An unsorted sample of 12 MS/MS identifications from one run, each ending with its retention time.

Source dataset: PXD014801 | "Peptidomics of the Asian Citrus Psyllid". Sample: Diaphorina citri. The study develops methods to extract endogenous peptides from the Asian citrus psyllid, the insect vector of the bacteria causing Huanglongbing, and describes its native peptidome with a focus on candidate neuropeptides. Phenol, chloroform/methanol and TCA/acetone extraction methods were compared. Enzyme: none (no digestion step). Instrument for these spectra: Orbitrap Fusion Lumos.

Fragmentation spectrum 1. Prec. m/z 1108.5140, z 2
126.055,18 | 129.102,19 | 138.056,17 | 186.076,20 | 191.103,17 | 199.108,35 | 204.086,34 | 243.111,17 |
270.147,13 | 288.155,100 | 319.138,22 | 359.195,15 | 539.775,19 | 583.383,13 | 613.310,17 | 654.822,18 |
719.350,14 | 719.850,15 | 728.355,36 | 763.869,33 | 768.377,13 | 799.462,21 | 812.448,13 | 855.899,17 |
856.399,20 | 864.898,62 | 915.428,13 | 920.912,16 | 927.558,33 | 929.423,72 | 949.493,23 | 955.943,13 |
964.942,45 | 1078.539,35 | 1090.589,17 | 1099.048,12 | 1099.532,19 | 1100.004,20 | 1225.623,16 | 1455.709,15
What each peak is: 191.103 y2, 199.108 int PT, 243.111 b2, 270.147 y3-H2O, 288.155 y3, 359.195 y4, 613.310 b10(2+), 654.822 b11-H2O(2+), 719.350 b12-H2O(2+), 719.850 b12-NH3(2+), 728.355 b12(2+), 763.869 b13(2+), 812.448 b7, 855.899 b15-H2O(2+), 856.399 b15-NH3(2+), 864.898 b15(2+), 920.912 b16-NH3(2+), 929.423 b16(2+), 949.493 b8, 955.943 b17-H2O(2+), 964.942 b17(2+), 1078.539 b9, 1100.004 precursor-NH3(2+), 1225.623 b10, 1455.709 b12
Suggested sequence: NQIVRNSHEFTEASDEAPTA
Confidence: confident
RT: 26.3 min

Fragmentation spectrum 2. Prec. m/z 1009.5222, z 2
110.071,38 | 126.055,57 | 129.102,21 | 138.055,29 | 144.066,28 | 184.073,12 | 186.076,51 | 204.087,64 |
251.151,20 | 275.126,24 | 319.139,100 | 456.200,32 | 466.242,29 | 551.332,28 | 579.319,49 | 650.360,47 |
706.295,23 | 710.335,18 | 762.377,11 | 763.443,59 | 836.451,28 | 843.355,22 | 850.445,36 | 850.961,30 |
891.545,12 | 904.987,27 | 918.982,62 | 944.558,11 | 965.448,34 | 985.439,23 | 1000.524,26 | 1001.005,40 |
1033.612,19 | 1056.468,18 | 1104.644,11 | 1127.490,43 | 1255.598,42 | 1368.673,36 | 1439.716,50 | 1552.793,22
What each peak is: 110.071 imm. H, 251.151 int HL, 275.126 int HH, 319.139 y2, 456.200 y3, 466.242 b4, 551.332 a5, 579.319 b5, 650.360 b6, 706.295 y5, 763.443 b7, 843.355 y6, 850.445 b16(2+), 891.545 b8, 918.982 b17(2+), 944.558 b9-H2O, 985.439 y8, 1000.524 precursor-H2O(2+), 1001.005 precursor-NH3(2+), 1033.612 b10, 1056.468 y9, 1104.644 b11, 1127.490 y10, 1255.598 y11, 1368.673 y12, 1439.716 y13, 1552.793 y14
Suggested sequence: KAEHLAIKAAAAHSYHHY
Confidence: confident
RT: 21.5 min

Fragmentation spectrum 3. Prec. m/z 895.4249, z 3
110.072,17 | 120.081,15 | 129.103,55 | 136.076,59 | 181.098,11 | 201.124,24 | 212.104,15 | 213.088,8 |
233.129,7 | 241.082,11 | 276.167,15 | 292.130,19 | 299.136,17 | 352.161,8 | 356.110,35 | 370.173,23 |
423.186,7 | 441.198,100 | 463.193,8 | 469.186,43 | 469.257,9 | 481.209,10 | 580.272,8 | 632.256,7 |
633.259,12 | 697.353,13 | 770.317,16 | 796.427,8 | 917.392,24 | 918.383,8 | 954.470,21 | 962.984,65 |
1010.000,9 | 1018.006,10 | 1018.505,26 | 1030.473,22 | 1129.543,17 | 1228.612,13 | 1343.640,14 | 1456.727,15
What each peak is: 110.072 imm. H, 120.081 imm. F, 136.076 imm. Y, 212.104 int PN, 213.088 a2, 241.082 b2, 292.130 int YQ, 299.136 int PNS, 356.110 b3, 370.173 int PNSA, 632.256 b5, 633.259 y5, 770.317 y6, 917.392 y7, 954.470 y17-NH3(2+), 962.984 y17(2+), 1018.006 b18-NH3(2+), 1018.505 y18-NH3(2+), 1030.473 y8, 1129.543 y9, 1228.612 y10, 1343.640 y11, 1456.727 y12
Suggested sequence: (pyro)-QEDIYQPNSAVLDVVIFHRDDNN
Confidence: confident
RT: 47.9 min

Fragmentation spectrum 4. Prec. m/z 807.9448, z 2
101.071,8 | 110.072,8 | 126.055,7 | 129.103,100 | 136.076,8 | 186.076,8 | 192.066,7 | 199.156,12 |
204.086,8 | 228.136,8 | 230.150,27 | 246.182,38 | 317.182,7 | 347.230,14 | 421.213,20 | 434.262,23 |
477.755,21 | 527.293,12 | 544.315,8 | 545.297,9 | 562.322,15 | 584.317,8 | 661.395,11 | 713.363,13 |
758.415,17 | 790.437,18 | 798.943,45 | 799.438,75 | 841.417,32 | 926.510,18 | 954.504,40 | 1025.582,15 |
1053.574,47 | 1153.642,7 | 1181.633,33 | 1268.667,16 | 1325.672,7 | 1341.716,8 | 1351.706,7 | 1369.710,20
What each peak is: 101.071 a1, 228.136 int VQ, 230.150 int TK, 246.182 y2, 317.182 int STK, 347.230 y3, 421.213 b7(2+), 434.262 y4, 477.755 b8(2+), 527.293 b9(2+), 544.315 y5-H2O, 545.297 y5-NH3, 562.322 y5, 584.317 b5, 661.395 y6, 713.363 b6, 798.943 precursor-H2O(2+), 799.438 precursor-NH3(2+), 841.417 b7, 926.510 a8, 954.504 b8, 1025.582 a9, 1053.574 b9, 1153.642 a10, 1181.633 b10, 1268.667 b11, 1341.716 a12, 1351.706 b12-H2O, 1369.710 b12
Suggested sequence: QRAVEEQIVQSTKV
Confidence: confident
RT: 28.9 min

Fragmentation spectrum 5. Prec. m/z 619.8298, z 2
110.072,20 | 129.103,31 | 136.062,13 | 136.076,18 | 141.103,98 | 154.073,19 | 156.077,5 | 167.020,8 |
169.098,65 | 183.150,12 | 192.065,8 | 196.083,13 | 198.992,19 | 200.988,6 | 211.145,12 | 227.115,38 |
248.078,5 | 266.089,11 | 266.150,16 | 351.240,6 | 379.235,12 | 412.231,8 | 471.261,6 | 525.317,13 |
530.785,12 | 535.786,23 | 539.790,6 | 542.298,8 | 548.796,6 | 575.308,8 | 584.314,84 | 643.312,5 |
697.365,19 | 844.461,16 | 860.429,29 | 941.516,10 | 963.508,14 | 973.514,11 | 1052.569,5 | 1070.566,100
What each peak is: 110.072 imm. H, 136.076 imm. Y, 141.103 a2, 169.098 b2, 183.150 int PL-CO, 211.145 int PL, 227.115 y2, 266.150 b3, 351.240 a4, 379.235 b4, 412.231 y4, 471.261 int PPLY, 525.317 y5, 535.786 y10(2+), 542.298 b5, 575.308 b11(2+), 584.314 y11(2+), 643.312 int PPLYGD, 697.365 y7, 860.429 y8, 973.514 y9, 1070.566 y10
Suggested sequence: APPLYGDLGKHA
Confidence: confident
RT: 29.5 min

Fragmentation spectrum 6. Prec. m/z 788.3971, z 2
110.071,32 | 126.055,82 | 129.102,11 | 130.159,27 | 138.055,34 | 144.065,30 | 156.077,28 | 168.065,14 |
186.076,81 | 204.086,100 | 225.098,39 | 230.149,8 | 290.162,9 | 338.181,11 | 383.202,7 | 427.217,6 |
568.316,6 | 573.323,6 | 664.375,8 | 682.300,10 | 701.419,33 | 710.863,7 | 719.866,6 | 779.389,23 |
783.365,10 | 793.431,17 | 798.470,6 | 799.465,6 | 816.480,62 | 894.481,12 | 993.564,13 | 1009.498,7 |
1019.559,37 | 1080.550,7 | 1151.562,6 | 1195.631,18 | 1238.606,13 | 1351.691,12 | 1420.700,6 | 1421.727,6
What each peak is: 110.071 imm. H, 156.077 y1, 225.098 b2, 338.181 b3, 383.202 y3, 568.316 y5, 710.863 b14(2+), 719.866 y14(2+), 779.389 precursor-H2O(2+), 783.365 b8, 793.431 y7, 894.481 y8, 1009.498 y9, 1080.550 y10, 1151.562 y11, 1238.606 y12, 1351.691 y13, 1420.700 b14
Suggested sequence: HSISAADTPQGKNLH
Confidence: confident
RT: 19.1 min

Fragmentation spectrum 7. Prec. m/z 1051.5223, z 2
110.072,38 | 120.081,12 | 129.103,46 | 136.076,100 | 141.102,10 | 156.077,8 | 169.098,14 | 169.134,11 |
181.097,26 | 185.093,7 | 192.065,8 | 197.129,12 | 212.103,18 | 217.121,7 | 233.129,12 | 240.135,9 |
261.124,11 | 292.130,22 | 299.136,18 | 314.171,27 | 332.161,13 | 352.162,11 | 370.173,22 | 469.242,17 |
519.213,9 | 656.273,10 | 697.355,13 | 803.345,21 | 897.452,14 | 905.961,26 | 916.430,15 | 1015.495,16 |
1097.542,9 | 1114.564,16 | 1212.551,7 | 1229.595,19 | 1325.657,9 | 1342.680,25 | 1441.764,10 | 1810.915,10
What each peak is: 110.072 imm. H, 120.081 imm. F, 136.076 imm. Y, 212.103 int PN, 292.130 b2, 299.136 int PNS, 314.171 int DVV, 370.173 int PNSA, 469.242 int PNSAV, 519.213 y4, 656.273 y5, 803.345 y6, 897.452 y16-NH3(2+), 905.961 y16(2+), 916.430 y7, 1015.495 y8, 1097.542 y9-NH3, 1114.564 y9, 1229.595 y10, 1325.657 y11-NH3, 1342.680 y11, 1810.915 y16
Suggested sequence: YQPNSAVLDVVIFHRDDN
Confidence: confident
RT: 43.0 min

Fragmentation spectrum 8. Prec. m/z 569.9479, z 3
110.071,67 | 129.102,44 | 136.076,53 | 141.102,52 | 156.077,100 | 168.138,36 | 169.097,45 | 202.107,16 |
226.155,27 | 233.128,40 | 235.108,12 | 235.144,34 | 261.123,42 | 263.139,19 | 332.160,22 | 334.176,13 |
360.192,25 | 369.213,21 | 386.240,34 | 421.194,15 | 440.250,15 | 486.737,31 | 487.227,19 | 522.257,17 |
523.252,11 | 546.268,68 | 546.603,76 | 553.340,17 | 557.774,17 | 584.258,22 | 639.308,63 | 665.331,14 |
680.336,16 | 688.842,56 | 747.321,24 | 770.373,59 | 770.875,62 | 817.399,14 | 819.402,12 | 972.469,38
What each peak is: 110.071 imm. H, 136.076 imm. Y, 141.102 a2, 156.077 y1, 169.097 b2, 226.155 int PK, 233.128 int PY-CO, 235.108 int YA, 235.144 int YV-CO, 261.123 int PY, 263.139 int YV, 332.160 b3, 334.176 int VYA, 360.192 int PYV, 421.194 y4, 486.737 y8(2+), 522.257 y9(2+), 523.252 int PYVY, 546.268 y14(3+), 546.603 y14(3+) M+1, 557.774 y10(2+), 584.258 y5, 639.308 y11(2+), 665.331 b6, 680.336 int PKYYGA, 688.842 y12(2+), 747.321 y6, 770.373 y13(2+), 770.875 y13(2+) M+1, 972.469 y8
Suggested sequence: APYVYAAPKYYGAHH
Confidence: confident
RT: 26.6 min

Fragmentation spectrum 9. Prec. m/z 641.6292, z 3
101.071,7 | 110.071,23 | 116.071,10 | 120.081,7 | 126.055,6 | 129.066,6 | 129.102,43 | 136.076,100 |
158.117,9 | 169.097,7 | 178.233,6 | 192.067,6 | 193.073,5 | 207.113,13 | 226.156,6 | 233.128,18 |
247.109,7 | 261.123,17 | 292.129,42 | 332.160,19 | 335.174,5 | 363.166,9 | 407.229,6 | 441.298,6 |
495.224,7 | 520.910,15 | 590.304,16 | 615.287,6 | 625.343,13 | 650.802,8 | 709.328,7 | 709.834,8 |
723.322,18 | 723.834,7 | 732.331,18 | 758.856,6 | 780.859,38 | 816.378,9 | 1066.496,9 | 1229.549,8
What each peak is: 101.071 a2, 110.071 imm. H, 116.071 y1, 129.066 b2, 136.076 imm. Y, 169.097 int AP, 233.128 int PY-CO, 261.123 int PY, 292.129 b3, 332.160 int YAP, 335.174 a4, 363.166 b4, 495.224 int YAPY, 615.287 y11(2+), 650.802 y12(2+), 732.331 y13(2+), 780.859 y14(2+), 816.378 y15(2+), 1066.496 y10, 1229.549 y11
Suggested sequence: GAYAPYAYGASKYYGSHP
Confidence: confident
RT: 29.1 min

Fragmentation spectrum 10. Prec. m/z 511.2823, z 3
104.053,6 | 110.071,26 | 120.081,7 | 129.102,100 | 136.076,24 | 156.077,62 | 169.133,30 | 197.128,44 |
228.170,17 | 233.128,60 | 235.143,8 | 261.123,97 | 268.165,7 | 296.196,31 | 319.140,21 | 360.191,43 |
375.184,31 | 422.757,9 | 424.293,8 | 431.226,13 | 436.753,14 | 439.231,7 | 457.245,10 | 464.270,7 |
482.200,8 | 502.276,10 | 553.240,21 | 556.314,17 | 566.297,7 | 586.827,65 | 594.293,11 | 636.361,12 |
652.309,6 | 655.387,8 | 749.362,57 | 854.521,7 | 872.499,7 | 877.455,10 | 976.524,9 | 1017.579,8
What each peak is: 110.071 imm. H, 136.076 imm. Y, 156.077 y1, 169.133 int VP-CO, 197.128 int VP, 228.170 int VK, 233.128 a2, 261.123 b2, 268.165 int PVA, 296.196 int VPV, 319.140 y2, 360.191 b3, 375.184 y6(2+), 424.293 int PVVK, 431.226 int PVAY, 439.231 y7(2+), 457.245 b4, 482.200 y3, 553.240 y4, 556.314 b5, 586.827 y10(2+), 594.293 int PVAYY, 636.361 y11(2+), 652.309 y5, 655.387 b6, 749.362 y6, 877.455 y7, 976.524 y8
Suggested sequence: PYVPVVKPVAYYH
Confidence: confident
RT: 34.4 min

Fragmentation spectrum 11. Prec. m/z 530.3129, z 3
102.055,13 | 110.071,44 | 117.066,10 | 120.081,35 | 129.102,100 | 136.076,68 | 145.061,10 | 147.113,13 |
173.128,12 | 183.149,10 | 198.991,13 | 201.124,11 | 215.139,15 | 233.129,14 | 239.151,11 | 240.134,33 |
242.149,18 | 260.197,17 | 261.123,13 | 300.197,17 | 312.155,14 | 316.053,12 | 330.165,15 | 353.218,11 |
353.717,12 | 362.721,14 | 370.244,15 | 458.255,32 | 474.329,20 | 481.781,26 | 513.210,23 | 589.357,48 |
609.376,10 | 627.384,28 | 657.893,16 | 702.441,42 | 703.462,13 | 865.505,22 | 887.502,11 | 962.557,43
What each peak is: 117.066 a2, 129.102 y1-H2O, 136.076 imm. Y, 145.061 b2, 147.113 y1, 173.128 int SL-CO, 201.124 int SL, 215.139 int TL, 233.129 int PY-CO, 240.134 b3-H2O, 242.149 int LQ, 260.197 y2, 261.123 int PY, 312.155 int IDT-H2O, 330.165 int IDT, 353.717 b7-H2O(2+), 362.721 b7(2+), 370.244 int LQK, 474.329 y4, 481.781 y8(2+), 589.357 y5, 609.376 b6-H2O, 627.384 b6, 657.893 y11-NH3(2+), 702.441 y6, 865.505 y7, 887.502 b8, 962.557 y8
Suggested sequence: GSLQKLPYIDTLLK
Confidence: probable
RT: 43.6 min

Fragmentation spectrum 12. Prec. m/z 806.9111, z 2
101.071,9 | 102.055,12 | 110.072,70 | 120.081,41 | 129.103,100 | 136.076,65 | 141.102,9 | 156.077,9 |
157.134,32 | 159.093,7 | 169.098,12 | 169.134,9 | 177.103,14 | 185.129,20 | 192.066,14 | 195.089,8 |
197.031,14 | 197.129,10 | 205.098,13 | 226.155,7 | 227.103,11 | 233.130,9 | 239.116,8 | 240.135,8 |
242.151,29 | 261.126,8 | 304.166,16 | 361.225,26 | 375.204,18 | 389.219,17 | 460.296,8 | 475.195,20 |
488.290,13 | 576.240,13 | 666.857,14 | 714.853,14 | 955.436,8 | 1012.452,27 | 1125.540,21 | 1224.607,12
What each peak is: 102.055 imm. E, 110.072 imm. H, 120.081 imm. F, 157.134 a2, 177.103 int GF-CO, 185.129 b2, 195.089 int GH, 205.098 int GF, 239.116 int TH, 242.151 b3, 304.166 int GFV, 361.225 a4, 389.219 b4, 460.296 a5, 475.195 y4, 488.290 b5, 576.240 y5, 666.857 b13(2+), 714.853 y13(2+), 955.436 y8, 1012.452 y9, 1125.540 y10, 1224.607 y11
Suggested sequence: AIGFVIGHEITHGFD
Confidence: confident
RT: 41.6 min